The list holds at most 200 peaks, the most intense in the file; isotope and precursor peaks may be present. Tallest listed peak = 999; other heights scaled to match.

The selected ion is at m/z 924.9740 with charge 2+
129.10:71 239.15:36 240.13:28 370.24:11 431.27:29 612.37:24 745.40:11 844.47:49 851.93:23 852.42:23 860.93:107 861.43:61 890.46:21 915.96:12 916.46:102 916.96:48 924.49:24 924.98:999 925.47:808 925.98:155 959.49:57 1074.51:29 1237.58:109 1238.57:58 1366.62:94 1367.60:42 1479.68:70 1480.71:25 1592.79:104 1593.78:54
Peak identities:
431.27: y3
745.40: y6
844.47: y7
959.49: y8
1074.51: y9
1237.58: y10
1366.62: y11
1592.79: y13
860.93: y14^2
370.24: b3
612.37: b5
890.46: b7
851.93: b14^2
129.10: y1-18
852.42: y14-17^2
239.15: b2-18
240.13: b2-17
915.96: parent-18^2
916.46: parent-17^2
924.98: parent^2
861.43: y14^2 13C
916.96: parent-17^2 13C
925.47: parent^2 13C
925.98: parent^2 13C2
1238.57: y10 13C
1593.78: y13 13C
Suggested sequence: KQLLEYDDVANEQRK 99%
PTMs: none
Elemental formula: C79H129N23O28
Cleavages seen: 11 of 14
Protein match: Protein translocase subunit SecA (secA, Q88N69)
Position in protein: 643-657
Protein's organism: Pseudomonas putida
Neutral mass: 1847.933 Da

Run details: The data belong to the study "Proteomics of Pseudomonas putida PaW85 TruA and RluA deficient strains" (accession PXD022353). The sample material stems from Pseudomonas putida KT2440. Sample details: strain: PaW85 (KT2440 isogenic); material: whole cells; genotype: wild type; medium: M9 glucose + casamino acids; time: mid-log phase. The peptides result from digestion with trypsin. Instrument used: LTQ Orbitrap XL.